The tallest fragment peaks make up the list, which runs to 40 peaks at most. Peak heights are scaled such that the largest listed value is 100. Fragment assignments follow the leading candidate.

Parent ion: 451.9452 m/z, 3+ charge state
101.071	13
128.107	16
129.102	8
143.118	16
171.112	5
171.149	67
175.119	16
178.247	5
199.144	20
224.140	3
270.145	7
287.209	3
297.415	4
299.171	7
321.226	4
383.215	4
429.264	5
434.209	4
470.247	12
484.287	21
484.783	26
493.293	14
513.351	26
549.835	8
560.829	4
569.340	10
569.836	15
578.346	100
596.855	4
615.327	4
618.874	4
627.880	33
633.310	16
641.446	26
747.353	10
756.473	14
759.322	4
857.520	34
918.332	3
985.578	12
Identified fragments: y1 = 175.119; y4 = 513.351; y5 = 641.446; y5++ = 321.226; y6 = 756.473; y7 = 857.520; y7++ = 429.264; y8 = 985.578; y8++ = 493.293; y9++ = 549.835; y10++ = 578.346; y11++ = 627.880; b2 = 199.144; y8-H2O++ = 484.287; y8-NH3++ = 484.783; y10-H2O++ = 569.340; y10-NH3++ = 569.836; y11-H2O++ = 618.874; a2 = 171.149; internal GL-CO = 143.118; internal GL = 171.112; internal GLQ = 299.171; immonium Q = 101.071
Call: VVGLQTDKPLKR
Probability: 0.99
Alternative assignments: none found
Mass error: -0.2 ppm

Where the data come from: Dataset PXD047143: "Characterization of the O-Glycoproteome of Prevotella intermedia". Organism(s): Prevotella intermedia ATCC 25611 = DSM 20706. The sample: strain: ATCC 25611. The digesting enzyme was trypsin. Instrument of acquisition: Orbitrap Fusion Lumos.